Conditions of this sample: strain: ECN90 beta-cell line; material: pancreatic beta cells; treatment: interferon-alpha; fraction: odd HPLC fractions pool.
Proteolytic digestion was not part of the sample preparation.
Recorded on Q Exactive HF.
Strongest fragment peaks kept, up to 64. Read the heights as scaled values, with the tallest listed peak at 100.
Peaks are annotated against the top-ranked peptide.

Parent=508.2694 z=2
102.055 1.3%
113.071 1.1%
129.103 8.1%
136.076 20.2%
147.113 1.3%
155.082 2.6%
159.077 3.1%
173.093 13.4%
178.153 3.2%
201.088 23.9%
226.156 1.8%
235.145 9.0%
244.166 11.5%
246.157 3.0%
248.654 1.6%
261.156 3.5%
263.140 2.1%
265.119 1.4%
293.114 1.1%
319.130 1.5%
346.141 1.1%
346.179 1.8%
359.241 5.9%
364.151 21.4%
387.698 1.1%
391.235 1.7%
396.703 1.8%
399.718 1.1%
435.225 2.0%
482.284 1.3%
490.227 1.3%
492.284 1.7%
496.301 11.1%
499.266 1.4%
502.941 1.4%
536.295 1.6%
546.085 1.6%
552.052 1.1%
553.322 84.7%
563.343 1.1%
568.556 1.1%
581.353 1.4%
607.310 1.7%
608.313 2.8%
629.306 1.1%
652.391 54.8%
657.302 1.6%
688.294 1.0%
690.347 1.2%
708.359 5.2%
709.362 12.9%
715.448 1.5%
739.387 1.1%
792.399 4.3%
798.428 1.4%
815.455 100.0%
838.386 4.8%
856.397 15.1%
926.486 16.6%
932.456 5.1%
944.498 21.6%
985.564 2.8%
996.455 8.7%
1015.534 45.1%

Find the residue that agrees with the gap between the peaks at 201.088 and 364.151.
Taking the difference yields 163.063, in agreement with tyrosine (Y), residue mass 163.063.

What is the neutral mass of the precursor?
1014.524 Da [(m/z − 1.00728) × 2].

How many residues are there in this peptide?
9 residues in total.

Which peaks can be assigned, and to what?
102.055 immonium E
136.076 immonium Y
173.093 a2
201.088 b2
235.145 internal-YV-CO
246.157 y2
248.654 y4^2
263.140 internal-YV
265.119 internal-EY-CO
293.114 internal-EY
346.141 b3-H2O
359.241 y3
364.151 b3
399.718 y7-NH3^2
496.301 y4
499.266 parent-H2O^2
536.295 y5-NH3
553.322 y5
629.306 a6
652.391 y6
657.302 b6
798.428 y7-NH3
815.455 y7
926.486 b8
944.498 y8
1015.534 parent

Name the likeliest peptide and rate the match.
AEYVGHLRA, probability 99%